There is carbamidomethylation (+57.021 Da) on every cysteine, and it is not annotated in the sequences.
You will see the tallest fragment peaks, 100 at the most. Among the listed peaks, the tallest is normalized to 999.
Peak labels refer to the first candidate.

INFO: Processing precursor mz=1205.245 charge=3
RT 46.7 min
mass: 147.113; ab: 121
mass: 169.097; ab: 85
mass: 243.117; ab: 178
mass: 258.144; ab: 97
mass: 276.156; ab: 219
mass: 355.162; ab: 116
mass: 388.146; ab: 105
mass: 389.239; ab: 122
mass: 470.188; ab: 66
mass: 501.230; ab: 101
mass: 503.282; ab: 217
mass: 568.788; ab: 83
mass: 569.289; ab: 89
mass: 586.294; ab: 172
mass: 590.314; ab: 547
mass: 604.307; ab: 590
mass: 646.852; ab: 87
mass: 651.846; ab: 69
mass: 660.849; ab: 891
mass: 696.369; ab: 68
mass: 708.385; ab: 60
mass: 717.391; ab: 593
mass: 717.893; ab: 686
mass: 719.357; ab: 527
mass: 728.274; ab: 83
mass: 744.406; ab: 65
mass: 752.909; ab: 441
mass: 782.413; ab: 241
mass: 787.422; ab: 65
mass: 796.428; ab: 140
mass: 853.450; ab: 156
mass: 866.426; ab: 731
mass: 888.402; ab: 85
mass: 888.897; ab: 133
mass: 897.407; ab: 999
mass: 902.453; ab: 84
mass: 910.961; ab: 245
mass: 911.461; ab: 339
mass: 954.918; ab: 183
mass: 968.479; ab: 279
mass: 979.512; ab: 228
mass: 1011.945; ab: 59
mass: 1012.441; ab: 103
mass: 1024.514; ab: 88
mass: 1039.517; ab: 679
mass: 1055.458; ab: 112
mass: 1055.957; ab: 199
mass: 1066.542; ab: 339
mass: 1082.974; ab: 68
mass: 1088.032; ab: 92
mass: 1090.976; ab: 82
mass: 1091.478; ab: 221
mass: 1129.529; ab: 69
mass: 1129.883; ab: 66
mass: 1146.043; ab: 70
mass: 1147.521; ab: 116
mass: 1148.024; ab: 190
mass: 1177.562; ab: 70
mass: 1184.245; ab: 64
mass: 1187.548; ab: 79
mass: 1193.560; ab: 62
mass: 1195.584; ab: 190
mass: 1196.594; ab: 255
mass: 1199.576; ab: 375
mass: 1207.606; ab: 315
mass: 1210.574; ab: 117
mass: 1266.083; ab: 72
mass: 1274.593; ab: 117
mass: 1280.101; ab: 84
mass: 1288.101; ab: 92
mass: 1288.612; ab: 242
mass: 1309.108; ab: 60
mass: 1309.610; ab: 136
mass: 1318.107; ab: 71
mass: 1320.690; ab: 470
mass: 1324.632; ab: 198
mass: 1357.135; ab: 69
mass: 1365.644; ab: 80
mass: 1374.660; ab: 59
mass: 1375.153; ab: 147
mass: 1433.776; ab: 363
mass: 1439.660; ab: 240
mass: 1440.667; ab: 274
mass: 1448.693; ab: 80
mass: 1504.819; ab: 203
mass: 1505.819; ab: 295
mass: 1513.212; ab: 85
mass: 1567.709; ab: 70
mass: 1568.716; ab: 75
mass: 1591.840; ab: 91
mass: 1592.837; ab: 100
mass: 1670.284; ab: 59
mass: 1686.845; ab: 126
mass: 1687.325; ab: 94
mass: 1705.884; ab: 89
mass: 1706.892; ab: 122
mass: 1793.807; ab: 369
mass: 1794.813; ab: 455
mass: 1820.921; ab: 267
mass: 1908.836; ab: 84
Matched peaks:
y1 +K	147.113
y2 +E	276.156
y3 +I	389.239
y4 +N	503.282
y5 +S	590.314
y6 +E	719.357
y7 +F	866.426
y8 +L	979.512
y9 +S	1066.542
y10 +E	1195.584
y11 +E	1324.632
y12 +D	1439.660
y13 +Q	1567.709
y15 +PE	1793.807
y15(2+)	897.407
y16 +D	1908.836
y16(2+)	954.918
y17(2+) +N	1011.945
y18(2+) +S	1055.458
y19(2+) +A	1090.976
y20(2+) +L	1147.521
y23(2+) +PAL	1288.101
b6	586.294
b8 +PV	782.413
b9 +A	853.450
b10 +D	968.479
b11 +A	1039.517
b12(2+) +P	568.788
b13 +A	1207.606
b13(2+)	604.307
b14 +L	1320.690
b14(2+)	660.849
b15 +L	1433.776
b15(2+)	717.391
b16 +A	1504.819
b16(2+)	752.909
b17 +S	1591.840
b17(2+)	796.428
b18 +N	1705.884
b19 +D	1820.921
b19(2+)	910.961
b22(2+) +PEQ	1088.032
b25(2+) +DEE	1274.593
b26(2+) +S	1318.107
b27(2+) +L	1374.660
y15-18(2+)	888.402
y15-17(2+)	888.897
b4-18	355.162
b14-18(2+)	651.846
b15-18(2+)	708.385
b17-18(2+)	787.422
b19-17(2+)	902.453
b25-17(2+)	1266.083
b26-18(2+)	1309.108
b27-18(2+)	1365.644
a3	258.144
precursor-17(3+)	1199.576
AP internal	169.097
ASND internal	388.146
DPEQ internal	470.188
PEQDEE internal	728.274
b12(2+)+i	569.289
b15(2+)+i	717.893
b19(2+)+i	911.461
y17(2+)+i	1012.441
y18(2+)+i	1055.957
y20(2+)+i	1148.024
y10+i	1196.594
y23(2+)+i	1288.612
b26-18(2+)+i	1309.610
b27(2+)+i	1375.153
y12+i	1440.667
b16+i	1505.819
y13+i	1568.716
b17+i	1592.837
b18+i	1706.892
y15+i	1794.813
Rank 1: DLGSGRPVADAPALLASNDPEQDEESLFESNIEK, 99%
Explained intensity: 90%
Bonds covered: 26 of 33

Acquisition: Fragmentation was carried out by HCD. The peptides are synthetic standards.